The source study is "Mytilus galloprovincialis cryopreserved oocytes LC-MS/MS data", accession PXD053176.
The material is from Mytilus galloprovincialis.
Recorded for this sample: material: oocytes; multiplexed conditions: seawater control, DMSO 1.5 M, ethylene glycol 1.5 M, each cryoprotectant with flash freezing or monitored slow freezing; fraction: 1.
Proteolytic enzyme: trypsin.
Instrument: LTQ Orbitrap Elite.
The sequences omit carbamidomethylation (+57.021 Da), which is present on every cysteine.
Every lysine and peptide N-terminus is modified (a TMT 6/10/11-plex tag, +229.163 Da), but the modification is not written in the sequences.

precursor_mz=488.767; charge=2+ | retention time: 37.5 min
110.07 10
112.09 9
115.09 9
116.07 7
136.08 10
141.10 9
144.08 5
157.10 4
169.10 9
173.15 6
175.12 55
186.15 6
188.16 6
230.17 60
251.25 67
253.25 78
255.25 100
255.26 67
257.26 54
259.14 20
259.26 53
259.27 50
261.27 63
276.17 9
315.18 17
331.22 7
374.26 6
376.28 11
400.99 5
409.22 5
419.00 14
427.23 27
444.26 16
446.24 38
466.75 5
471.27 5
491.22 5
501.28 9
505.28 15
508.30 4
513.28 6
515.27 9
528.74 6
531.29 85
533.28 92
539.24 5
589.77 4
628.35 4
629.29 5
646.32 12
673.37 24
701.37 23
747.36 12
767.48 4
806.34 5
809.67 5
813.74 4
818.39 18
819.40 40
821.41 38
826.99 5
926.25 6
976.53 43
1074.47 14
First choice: TDSPATR (high, 95%)
Chemical formula: C37[13C]4H70N11[15N]O15; Share of listed intensity explained: 39%; Cleavages seen: 5 of 6; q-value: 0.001; Protein match: NADH-ubiquinone oxidoreductase 75 kDa subunit, mitochondrial (MGAL_10B061494, A0A8B6H6W6); Species: Mytilus galloprovincialis; Residues the ladder does not order: P4-A5
What each peak is: Imm-R-NH3 = 112.09 | y(1) = 175.12 | intact tag = 230.17 | y(2)-NH3 = 259.14 | y(2) = 276.17 | b(1) = 331.22 | y(4)-NH3 = 427.23 | y(4) = 444.26 | b(2) = 446.24 | a(3) = 505.28 | y(5)-H2O = 513.28 | b(3)-H2O = 515.27 | y(5) = 531.29 | b(3) = 533.28 | y(6)-NH3 = 629.29 | y(6) = 646.32 | a(5) = 673.37 | b(5) = 701.37 | p = 976.53